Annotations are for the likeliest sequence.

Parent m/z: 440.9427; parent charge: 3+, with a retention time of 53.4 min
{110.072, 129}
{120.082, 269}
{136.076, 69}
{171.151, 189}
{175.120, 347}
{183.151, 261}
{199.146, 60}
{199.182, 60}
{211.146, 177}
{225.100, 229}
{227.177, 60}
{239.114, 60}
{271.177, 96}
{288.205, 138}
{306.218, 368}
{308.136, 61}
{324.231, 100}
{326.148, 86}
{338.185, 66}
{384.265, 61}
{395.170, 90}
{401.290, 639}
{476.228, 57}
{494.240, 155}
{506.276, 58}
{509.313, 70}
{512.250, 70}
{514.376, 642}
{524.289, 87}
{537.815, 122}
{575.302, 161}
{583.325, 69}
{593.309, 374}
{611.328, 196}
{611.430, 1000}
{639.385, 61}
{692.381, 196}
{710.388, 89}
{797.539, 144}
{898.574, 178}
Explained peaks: 175.120 y_1, 288.205 y_2, 401.290 y_3, 514.376 y_4, 611.430 y_5, 306.218 y_5(2+), 797.539 y_7, 898.574 y_8, 199.146 b_2, 524.289 b_5, 710.388 b_7, 271.177 y_2-NH3, 384.265 y_3-NH3, 509.313 y_9-H2O(2+), 506.276 b_5-H2O, 593.309 b_6-H2O, 692.381 b_7-H2O, 171.151 a_2, 183.151 int PL-CO, 199.182 int LL-CO, 211.146 int PL, 225.100 int SH, 227.177 int LL, 239.114 int HT, 308.136 int SHT-H2O, 324.231 int PLL, 326.148 int SHT, 110.072 immonium H
ID: VVSHTSVPLLLR [99%]
Modifications: none
Backbone bonds with an ion: 8 of 11
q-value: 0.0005
From protein: Alpha-N-acetyl-neuraminyl-2,3-beta-galactosyl-1,3-N-acetyl-galactosaminide alpha-2,6-sialyltransferase (ST6GALNAC4, Q9H4F1)
Residues the ladder does not order: S3-H4, S6-V7

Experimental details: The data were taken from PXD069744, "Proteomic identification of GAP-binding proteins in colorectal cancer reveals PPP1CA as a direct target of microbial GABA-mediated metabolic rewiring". Material from Homo sapiens was analysed. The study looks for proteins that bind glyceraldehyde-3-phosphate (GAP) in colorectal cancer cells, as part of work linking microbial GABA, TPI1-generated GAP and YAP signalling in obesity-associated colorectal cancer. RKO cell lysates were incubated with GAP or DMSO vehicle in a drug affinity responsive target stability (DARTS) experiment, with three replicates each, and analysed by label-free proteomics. Conditions of this sample: strain: RKO; material: cell lysate; health: colorectal cancer; treatment: glyceraldehyde 3-phosphate. Cleaved with trypsin. Measured on Orbitrap Fusion Lumos (HCD).